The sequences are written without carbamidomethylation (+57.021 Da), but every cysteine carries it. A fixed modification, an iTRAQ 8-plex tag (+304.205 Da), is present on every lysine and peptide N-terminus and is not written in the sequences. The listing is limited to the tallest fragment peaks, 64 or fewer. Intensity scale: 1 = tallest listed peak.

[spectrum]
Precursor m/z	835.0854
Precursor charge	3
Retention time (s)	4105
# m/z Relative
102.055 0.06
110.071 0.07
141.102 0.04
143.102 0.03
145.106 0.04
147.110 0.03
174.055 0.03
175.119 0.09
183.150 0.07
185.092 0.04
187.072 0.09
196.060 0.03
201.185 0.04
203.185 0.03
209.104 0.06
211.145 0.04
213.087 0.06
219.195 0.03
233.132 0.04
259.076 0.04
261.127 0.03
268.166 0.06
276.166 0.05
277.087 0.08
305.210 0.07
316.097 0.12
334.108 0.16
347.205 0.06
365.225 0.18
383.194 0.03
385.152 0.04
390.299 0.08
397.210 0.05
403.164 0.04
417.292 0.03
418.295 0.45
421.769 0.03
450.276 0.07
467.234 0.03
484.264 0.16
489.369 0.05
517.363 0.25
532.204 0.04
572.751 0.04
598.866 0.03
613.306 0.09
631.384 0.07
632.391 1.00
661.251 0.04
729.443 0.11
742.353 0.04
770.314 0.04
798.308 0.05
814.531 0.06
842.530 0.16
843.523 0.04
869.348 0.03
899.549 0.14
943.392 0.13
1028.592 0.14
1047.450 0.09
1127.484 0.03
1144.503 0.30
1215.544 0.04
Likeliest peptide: LVDPLGEM(ox)LAPSW(diox)EEHATR
Reliability: strong, 90%
Chemical formula: C102[13C]7H171N28[15N]O36S
Precursor mass error: -0.9 ppm
Bond coverage: 16 of 18
From protein: Phosphoacetylglucosamine mutase (Pgm3, A6I1U8)
Residues: 75-93
Neutral mass: 2502.234 Da
Order not shown by the fragments: M8-L9, S12-W13
What each peak is:
imm. E: 102.06
imm. H: 110.07
y1: 175.12
int(PL-CO): 183.15
int(PS): 185.09
int(GE): 187.07
int(HA): 209.10
int(PL): 211.15
int(DP): 213.09
int(M(ox)L-CO): 233.13
int(EM(ox)-H2O): 259.08
int(M(ox)L): 261.13
int(PLG): 268.17
y2: 276.17
int(EM(ox)): 277.09
cleaved tag: 305.21
int(GEM(ox)-H2O): 316.10
int(GEM(ox)): 334.11
y3: 347.21
int(DPLG): 383.19
int(PSW(diox)-H2O): 385.15
a1: 390.30
int(PLGE): 397.21
int(PSW(diox)): 403.16
b1: 418.30
y4-NH3: 467.23
y4: 484.26
a2: 489.37
b2: 517.36
int(PSW(diox)E): 532.20
y9 2+: 572.75
y5: 613.31
b3: 632.39
int(PSW(diox)EE): 661.25
b4: 729.44
y6: 742.35
int(PSW(diox)EEH): 798.31
a5: 814.53
b5: 842.53
b5 M+1: 843.52
b6: 899.55
y7-NH3: 943.39
b7: 1028.59
y8: 1047.45
y9-NH3: 1127.48
y9: 1144.50
y10: 1215.54

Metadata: The biological source of the sample is Rattus rattus. Experimental condition: material: INS-1E insulinoma cells; strain: INS-1E. The protease here was trypsin. Fragmentation by HCD; spectra measured on LTQ Orbitrap Velos.